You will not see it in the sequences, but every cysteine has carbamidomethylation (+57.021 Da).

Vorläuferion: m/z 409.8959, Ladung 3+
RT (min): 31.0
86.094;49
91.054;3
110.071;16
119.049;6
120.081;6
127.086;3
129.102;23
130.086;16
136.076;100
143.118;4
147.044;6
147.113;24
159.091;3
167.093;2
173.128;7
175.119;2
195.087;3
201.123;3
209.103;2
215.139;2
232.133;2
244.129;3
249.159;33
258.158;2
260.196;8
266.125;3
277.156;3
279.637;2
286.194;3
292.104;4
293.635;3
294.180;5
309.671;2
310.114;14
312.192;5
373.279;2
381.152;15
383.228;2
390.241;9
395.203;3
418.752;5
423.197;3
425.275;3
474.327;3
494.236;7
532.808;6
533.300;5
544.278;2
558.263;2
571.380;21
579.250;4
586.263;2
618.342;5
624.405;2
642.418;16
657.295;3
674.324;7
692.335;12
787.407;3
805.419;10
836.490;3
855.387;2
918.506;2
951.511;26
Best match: YIDGHAPTLIK
Estimated confidence: almost certain, 99%
Elemental formula: C57H90N14O16; Error: -0.0 ppm; Taxon: Sordaria macrospora
Peak labels: 86.094 [imm. L/I], 110.071 [imm. H], 129.102 [y1-H2O], 130.086 [y1-NH3], 136.076 [imm. Y], 147.113 [y1], 167.093 [internal GH-CO], 195.087 [internal GH], 209.103 [internal HA], 215.139 [internal TL], 249.159 [a2], 260.196 [y2], 266.125 [internal GHA], 277.156 [b2], 286.194 [y5++], 293.635 [b5++], 294.180 [internal PTL-H2O], 310.114 [internal DGH], 312.192 [internal PTL], 373.279 [y3], 381.152 [internal DGHA], 383.228 [internal APTL], 390.241 [y7++], 418.752 [y8++], 423.197 [internal IDGH], 425.275 [internal PTLI], 474.327 [y4], 532.808 [y10++], 558.263 [a5], 571.380 [y5], 586.263 [b5], 624.405 [y6-H2O], 642.418 [y6], 657.295 [b6], 836.490 [y8], 855.387 [b8], 951.511 [y9]

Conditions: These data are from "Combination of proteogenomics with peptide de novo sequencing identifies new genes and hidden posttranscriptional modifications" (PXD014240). Taxonomy: Sordaria macrospora. The protein sample was treated with trypsin for digestion.